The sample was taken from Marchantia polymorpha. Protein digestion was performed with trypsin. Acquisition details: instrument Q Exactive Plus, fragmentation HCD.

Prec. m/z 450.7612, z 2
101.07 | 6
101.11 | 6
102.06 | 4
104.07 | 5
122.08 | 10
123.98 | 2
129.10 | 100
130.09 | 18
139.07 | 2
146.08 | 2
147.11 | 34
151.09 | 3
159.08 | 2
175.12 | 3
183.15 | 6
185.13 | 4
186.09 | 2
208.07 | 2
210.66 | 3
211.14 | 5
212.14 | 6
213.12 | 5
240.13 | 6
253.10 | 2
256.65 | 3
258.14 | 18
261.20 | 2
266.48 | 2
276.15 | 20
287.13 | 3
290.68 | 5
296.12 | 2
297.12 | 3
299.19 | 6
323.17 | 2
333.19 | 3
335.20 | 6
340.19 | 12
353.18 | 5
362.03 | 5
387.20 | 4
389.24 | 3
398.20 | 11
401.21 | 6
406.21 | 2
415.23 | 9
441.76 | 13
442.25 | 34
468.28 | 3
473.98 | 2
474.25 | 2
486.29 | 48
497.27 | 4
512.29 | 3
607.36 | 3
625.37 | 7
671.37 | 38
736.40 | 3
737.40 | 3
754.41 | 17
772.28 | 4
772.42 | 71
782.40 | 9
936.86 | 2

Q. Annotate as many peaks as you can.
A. y1 = 147.11; y2 = 276.15; y3 = 389.24; y4 = 486.29; y6 = 671.37; y7 = 772.42; b4 = 415.23; b5 = 512.29; b5^2 = 256.65; b6 = 625.37; b7 = 754.41; y1-H2O = 129.10; y1-NH3 = 130.09; y2-H2O = 258.14; y4-H2O = 468.28; b2-H2O = 212.14; b2-NH3 = 213.12; b4-NH3 = 398.20; b6-H2O = 607.36; b7-H2O = 736.40; a1 = 101.11; parent-H2O^2 = 441.76; parent-NH3^2 = 442.25; internal-TG = 159.08; internal-PI-CO = 183.15; internal-GQ = 186.09; internal-PI = 211.14; internal-TGQ = 287.13; internal-PIE = 340.19; immonium Q = 101.07; immonium E = 102.06

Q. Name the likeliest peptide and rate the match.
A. KTGQPIEK, 99%

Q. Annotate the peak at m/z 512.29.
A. The ion at m/z 512.29 is b5, corresponding to the first 5 residues (KTGQP), charge 1+.